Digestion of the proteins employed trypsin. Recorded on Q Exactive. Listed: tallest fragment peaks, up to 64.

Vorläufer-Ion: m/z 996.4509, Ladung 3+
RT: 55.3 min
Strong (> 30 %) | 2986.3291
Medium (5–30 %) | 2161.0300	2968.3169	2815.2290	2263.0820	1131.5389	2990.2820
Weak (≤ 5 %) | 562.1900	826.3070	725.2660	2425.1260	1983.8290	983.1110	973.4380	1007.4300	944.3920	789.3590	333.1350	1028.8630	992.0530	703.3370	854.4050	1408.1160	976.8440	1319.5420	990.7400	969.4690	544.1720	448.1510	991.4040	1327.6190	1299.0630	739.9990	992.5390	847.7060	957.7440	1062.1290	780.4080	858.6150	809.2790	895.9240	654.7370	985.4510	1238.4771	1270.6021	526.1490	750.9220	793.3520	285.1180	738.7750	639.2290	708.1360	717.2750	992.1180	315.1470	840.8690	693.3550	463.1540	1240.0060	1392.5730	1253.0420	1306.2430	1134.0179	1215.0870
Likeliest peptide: ATC[Carbamidomethyl]N[Deamidated]NYTPQFQLRPSYSSC[Carbamidomethyl]FPQYR isolated at M+1
Conf.: uncertain, 60%
Not ruled out: another sequence or form (uncertain, 40%)
Identified fragments:
b4	448.1510
b5-18	544.1720
b5	562.1900
b6	725.2660
b13-18^2	789.3590
b7-17	809.2790
b7	826.3070
y18^2	1131.5389
y21^2	1327.6190
y17	2161.0300
y19	2425.1260
precursor	2986.3291